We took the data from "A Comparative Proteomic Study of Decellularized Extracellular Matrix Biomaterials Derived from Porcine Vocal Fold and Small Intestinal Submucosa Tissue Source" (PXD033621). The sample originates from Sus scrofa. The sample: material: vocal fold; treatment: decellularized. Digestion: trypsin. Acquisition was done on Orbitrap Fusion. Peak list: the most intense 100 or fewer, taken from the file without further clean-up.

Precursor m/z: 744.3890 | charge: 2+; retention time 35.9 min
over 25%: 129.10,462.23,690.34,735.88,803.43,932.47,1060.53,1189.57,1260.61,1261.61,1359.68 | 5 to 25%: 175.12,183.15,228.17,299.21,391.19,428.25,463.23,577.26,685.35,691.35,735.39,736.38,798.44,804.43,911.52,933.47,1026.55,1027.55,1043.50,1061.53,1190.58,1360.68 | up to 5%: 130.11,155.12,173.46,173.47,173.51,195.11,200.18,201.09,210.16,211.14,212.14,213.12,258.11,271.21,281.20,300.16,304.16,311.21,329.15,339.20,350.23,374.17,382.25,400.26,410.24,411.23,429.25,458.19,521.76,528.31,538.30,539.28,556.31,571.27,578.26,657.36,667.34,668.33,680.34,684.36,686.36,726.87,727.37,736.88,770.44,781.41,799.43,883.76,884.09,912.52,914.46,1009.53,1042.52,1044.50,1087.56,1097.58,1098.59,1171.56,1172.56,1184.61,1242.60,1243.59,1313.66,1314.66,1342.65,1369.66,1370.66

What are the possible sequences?
KVAEQELLDASER - secure, 99%

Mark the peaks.
1260.61 = y_11, 1261.61 = y_11 13C, 462.23 = y_4, 1060.53 = y_9, 735.88 = precursor-NH3 2+, 932.47 = y_8, 803.43 = y_7, 1189.57 = y_10, 1359.68 = y_12, 690.34 = y_6, 1026.55 = b_9, 577.26 = y_5, 736.38 = precursor-NH3 2+ 13C, 1360.68 = y_12 13C, 1061.53 = y_9 13C, 1190.58 = y_10 13C, 735.39 = precursor-H2O 2+, 228.17 = b_2, 933.47 = y_8 13C, 685.35 = b_6, 175.12 = y_1, 1027.55 = b_9 13C, 428.25 = b_4, 911.52 = b_8, 798.44 = b_7, 804.43 = y_7 13C, 1043.50 = y_9-NH3, 299.21 = b_3, 391.19 = y_3, 691.35 = y_6 13C, 463.23 = y_4 13C, 556.31 = b_5, 210.16 = b_2-H2O, 578.26 = y_5 13C, 410.24 = b_4-H2O, 1171.56 = y_10-H2O, 1313.66 = b_12, 539.28 = b_5-NH3, 1097.58 = b_10, 912.52 = b_8 13C, 1044.50 = y_9-NH3 13C, 1042.52 = y_9-H2O, 400.26 = a_4, 458.19 = int. AEQE, 329.15 = int. AEQ, 211.14 = b_2-NH3, 1243.59 = y_11-NH3, 258.11 = int. EQ, 1172.56 = y_10-H2O 13C, 770.44 = a_7, 799.43 = b_7 13C, 914.46 = y_8-H2O, 1314.66 = b_12 13C, 781.41 = b_7-NH3, 686.36 = b_6 13C, 668.33 = b_6-NH3, 200.18 = a_2, 680.34 = y_12 2+, 281.20 = b_3-H2O, 667.34 = b_6-H2O, 271.21 = a_3, 304.16 = y_2, 657.36 = a_6, 411.23 = b_4-NH3, 1242.60 = y_11-H2O, 521.76 = y_9-H2O 2+, 201.09 = int. AE, 1098.59 = b_10 13C, 1184.61 = b_11, 538.30 = b_5-H2O, 528.31 = a_5, 374.17 = y_3-NH3, 429.25 = b_4 13C, 1009.53 = b_9-NH3, 736.88 = precursor-NH3 2+ 13C2, 1342.65 = y_12-NH3, 300.16 = int. VAE

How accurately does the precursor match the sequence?
The error is +0.5 ppm relative to the theoretical m/z of 744.3886.